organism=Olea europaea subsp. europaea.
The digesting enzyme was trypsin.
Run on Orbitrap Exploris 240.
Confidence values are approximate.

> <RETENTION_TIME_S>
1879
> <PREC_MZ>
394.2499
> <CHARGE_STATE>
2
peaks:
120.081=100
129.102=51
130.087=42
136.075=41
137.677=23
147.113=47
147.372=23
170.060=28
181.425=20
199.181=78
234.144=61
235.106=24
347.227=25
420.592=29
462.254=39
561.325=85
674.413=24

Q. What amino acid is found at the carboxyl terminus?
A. Lysine, K.

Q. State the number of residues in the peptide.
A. A total of 7 residues.

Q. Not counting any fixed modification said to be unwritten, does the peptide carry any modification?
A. None to report.

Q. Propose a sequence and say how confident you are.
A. LLVDLSK (probable)

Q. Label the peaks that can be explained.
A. y1-18 (129.102); y1-17 (130.087); y1 (147.113); a2 (199.181); y2 (234.144); y3 (347.227); y4 (462.254); y5 (561.325); y6 (674.413)

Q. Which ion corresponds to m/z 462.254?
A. The signal at m/z 462.254 is annotated y4: the last 4 residues (DLSK), charge 1+.